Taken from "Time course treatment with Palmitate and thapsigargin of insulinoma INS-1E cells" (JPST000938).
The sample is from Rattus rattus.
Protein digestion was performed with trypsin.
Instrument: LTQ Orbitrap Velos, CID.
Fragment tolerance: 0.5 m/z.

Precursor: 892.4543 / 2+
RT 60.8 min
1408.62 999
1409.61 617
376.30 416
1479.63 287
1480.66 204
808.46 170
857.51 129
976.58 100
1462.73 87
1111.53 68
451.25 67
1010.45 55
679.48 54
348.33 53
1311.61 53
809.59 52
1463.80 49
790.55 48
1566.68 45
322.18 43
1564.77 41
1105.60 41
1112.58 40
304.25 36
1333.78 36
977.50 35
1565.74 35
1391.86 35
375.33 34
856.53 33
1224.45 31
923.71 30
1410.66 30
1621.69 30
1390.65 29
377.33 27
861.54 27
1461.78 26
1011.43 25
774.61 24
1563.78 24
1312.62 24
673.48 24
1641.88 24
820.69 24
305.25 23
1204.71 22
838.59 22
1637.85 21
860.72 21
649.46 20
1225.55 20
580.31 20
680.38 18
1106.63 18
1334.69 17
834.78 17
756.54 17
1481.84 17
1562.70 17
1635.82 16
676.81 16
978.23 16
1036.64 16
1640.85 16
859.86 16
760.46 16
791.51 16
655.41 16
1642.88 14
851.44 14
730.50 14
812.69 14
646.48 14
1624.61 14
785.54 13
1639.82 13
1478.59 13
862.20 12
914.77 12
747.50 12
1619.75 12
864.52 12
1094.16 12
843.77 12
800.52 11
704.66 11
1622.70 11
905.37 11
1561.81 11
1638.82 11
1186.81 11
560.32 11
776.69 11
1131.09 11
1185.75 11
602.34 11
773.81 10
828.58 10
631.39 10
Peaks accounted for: 322.18 y2, 451.25 y3, 679.48 y5, 808.46 y6, 1010.45 y8, 1111.53 y9, 1311.61 y11, 1408.62 y12, 376.30 b1, 673.48 b4, 774.61 b5, 861.54 b6, 976.58 b7, 1105.60 b8, 1204.71 b9, 1333.78 b10, 1462.73 b11, 304.25 y2-H2O, 790.55 y6-H2O, 1390.65 y12-H2O, 348.33 a1, 377.33 b1 isotope, 680.38 y5 isotope, 791.51 y6-H2O isotope, 809.59 y6 isotope, 977.50 b7 isotope, 1011.43 y8 isotope, 1106.63 b8 isotope, 1112.58 y9 isotope, 1312.62 y11 isotope, 1334.69 b10 isotope, 1409.61 y12 isotope, 1463.80 b11 isotope
Peptide candidates:
  [+304.2054]-APSLTSDEVEEFR | 0.99
PTMs: an iTRAQ 8-plex tag on the N-terminus | Formula: C70[13C]7H122N19[15N]O28 | Calculated monoisotopic mass: 1782.8943 Da | Precursor error: -0.1 ppm | Share of listed intensity explained: 66% | Bond coverage: 10 of 12 | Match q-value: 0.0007 | Measured neutral mass: 1782.894 Da | Residues whose order the peaks leave open: S3-L4, F12-R13